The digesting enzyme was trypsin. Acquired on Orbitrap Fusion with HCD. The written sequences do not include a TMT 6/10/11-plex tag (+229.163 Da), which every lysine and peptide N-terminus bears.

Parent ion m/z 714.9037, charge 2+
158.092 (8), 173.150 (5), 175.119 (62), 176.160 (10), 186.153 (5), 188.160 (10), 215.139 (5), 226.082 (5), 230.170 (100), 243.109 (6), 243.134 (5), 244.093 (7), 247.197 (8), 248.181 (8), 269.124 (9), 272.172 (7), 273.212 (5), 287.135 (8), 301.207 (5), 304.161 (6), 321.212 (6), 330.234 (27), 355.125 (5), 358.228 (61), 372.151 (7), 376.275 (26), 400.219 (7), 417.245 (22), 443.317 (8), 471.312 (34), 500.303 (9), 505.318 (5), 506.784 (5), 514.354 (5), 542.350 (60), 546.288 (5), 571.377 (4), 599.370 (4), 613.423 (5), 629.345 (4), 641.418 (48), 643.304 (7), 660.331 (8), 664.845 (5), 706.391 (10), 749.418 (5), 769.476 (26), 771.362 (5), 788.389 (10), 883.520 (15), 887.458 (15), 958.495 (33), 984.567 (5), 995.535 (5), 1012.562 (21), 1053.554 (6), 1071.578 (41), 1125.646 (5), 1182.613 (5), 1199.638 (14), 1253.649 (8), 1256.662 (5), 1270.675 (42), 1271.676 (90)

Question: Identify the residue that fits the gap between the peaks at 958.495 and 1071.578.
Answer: Spacing 113.083 -> leucine or isoleucine (L/I), residue mass 113.084.

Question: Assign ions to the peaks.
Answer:
- 230.17: tag ion
- 175.12: y1
- 358.23: b1
- 542.35: b3
- 641.42: b4
- 1071.58: y9
- 471.31: b2
- 958.50: y8
- 330.23: a1
- 769.48: b5
- 417.25: y3
- 1012.56: b7
- 887.46: y7
- 883.52: b6
- 706.39: parent-17^2
- 788.39: y6
- 158.09: y1-17
- 287.14: y2-17
- 443.32: a2
- 660.33: y5
- 643.30: y5-17
- 372.15: internal QNE
- 244.09: internal NE
- 400.22: y3-17
- 243.11: internal QN
- 304.16: y2
- 995.54: b7-17
- 1125.65: b8
- 984.57: a7
- 514.35: a3
- 613.42: a4
- 243.13: internal EL
- 771.36: y6-17
- 226.08: internal NE-18
- 546.29: y4
- 215.14: internal EL-28

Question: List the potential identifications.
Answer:
1. QLAVQNELER (99%)

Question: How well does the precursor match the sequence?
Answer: Using the theoretical m/z of 714.9040, one obtains an error of -0.5 ppm.